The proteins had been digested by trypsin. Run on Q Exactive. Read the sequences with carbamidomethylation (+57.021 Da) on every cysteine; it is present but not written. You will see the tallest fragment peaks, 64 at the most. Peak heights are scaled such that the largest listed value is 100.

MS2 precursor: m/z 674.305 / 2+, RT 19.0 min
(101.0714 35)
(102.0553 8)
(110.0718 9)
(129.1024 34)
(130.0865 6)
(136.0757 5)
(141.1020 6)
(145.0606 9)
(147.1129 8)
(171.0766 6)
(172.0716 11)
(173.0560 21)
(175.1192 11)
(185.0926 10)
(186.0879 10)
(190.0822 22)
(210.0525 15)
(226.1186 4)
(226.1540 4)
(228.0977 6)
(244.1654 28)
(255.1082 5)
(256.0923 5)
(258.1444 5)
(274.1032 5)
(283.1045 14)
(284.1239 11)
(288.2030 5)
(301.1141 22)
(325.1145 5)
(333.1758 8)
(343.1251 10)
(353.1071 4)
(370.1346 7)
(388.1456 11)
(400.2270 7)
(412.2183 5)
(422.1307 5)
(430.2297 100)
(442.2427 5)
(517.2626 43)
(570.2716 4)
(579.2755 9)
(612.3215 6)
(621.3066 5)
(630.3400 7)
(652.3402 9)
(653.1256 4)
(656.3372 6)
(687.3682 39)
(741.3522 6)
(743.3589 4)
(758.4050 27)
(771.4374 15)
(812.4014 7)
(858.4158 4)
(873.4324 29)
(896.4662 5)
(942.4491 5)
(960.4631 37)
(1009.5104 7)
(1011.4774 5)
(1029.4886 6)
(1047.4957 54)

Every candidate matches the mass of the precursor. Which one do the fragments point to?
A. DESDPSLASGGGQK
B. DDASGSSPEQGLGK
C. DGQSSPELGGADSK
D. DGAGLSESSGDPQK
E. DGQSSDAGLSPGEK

Option: E; peptide: DGQSSDAGLSPGEK. For the b and y ions, the match counts are 1 for A, 1 for B, 7 for C, 4 for D and 13 for E.

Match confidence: firm
Fragment assignments:
| m/z | ion |
|---|---|
| 430.2297 | y4 |
| 1047.4957 | y11 |
| 517.2626 | y5 |
| 687.3682 | y7 |
| 960.4631 | y10 |
| 101.0714 | Imm-Q |
| 129.1024 | y1-H2O |
| 873.4324 | y9 |
| 758.4050 | y8 |
| 301.1141 | b3 |
| 173.0560 | b2 |
| 283.1045 | b3-H2O |
| 284.1239 | PGE internal |
| 388.1456 | b4 |
| 186.0879 | GQ internal |
| 185.0926 | SP internal |
| 145.0606 | a2 |
| 579.2755 | y12-H2O++ |
| 147.1129 | y1 |
| 102.0553 | Imm-E |
| 333.1758 | y3 |
| 630.3400 | y6 |
| 370.1346 | b4-H2O |
| 130.0865 | y1-NH3 |
| 1029.4886 | y11-H2O |
| 412.2183 | y4-H2O |
| 274.1032 | SDA internal |
| 256.0923 | SDA-H2O internal |
| 258.1444 | y2-H2O |
| 942.4491 | y10-H2O |